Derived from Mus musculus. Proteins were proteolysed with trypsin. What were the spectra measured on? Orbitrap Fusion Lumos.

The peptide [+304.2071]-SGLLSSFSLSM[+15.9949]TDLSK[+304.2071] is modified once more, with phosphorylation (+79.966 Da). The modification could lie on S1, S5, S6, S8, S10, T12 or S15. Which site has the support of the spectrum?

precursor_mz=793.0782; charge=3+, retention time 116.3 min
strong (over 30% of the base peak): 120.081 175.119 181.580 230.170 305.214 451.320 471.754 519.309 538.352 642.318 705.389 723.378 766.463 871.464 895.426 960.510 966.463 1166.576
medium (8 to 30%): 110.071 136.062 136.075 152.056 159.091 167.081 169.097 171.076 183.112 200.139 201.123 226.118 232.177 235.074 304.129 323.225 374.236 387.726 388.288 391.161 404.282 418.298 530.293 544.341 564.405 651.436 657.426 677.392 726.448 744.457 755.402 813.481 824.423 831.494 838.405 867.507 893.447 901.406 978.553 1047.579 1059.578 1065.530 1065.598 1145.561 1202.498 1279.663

Ion evidence (b3 at 642.318 and b4 at 755.402) fits S1, not S5. The assignment to S1 agrees with b3 at 642.318 and b4 at 755.402, while the assignment to S6 does not. Looking at b3 at 642.318 and b4 at 755.402, the match is with S1, not with S8. Position of the modification: S1. Written out: [+304.2071]-S[+79.9663]GLLSSFSLSM[+15.9949]TDLSK[+304.2071].

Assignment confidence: 0.99
Identified fragments: 120.081 = immonium F; 305.214 = tag ion; 451.320 = y1; 538.352 = y2; 544.341 = b3-98; 642.318 = b3; 651.436 = y3; 657.426 = b4-98; 744.457 = b5-98; 755.402 = b4; 766.463 = y4; 824.423 = b5-18; 831.494 = b6-98; 867.507 = y5; 978.553 = b7-98; 1065.598 = b8-98; 1145.561 = b8-18